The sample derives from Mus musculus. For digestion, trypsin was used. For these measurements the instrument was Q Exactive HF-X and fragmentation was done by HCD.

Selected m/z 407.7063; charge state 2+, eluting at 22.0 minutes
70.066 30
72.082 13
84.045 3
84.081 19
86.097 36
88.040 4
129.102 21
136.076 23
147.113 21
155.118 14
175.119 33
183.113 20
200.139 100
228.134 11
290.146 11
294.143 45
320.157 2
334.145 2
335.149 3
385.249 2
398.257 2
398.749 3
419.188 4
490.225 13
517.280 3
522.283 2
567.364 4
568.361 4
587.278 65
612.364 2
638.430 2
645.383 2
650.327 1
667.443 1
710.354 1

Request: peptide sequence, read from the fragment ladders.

Precursor neutral mass is 813.398 Da (m/z 407.7063, charge state 2+).

y series, read from the C-terminus, starting from water plus a proton (19.018):
y1 175.119: +156.101 = R
y2 290.146: +115.027 = D
y3 419.188: +129.042 = E
y4 490.225: +71.037 = A
y5 587.278: +97.053 = P
What is left from the last y ion to MH+: 227.13 = a gap consistent with A + R, or L/I + N, or Q + V

From these steps alone: <227.13>PAEDR.

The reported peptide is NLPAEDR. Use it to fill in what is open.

Gap 227.13 -> NL (227.127)
The peptide's calculated mass is 813.398 Da.

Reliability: confident
Ion assignments:
70.066 → imm P
84.045 → imm E-H2O
86.097 → imm L/I
88.040 → imm D
175.119 → y1
200.139 → a2
228.134 → b2
290.146 → y2
294.143 → y5++
419.188 → y3
490.225 → y4
587.278 → y5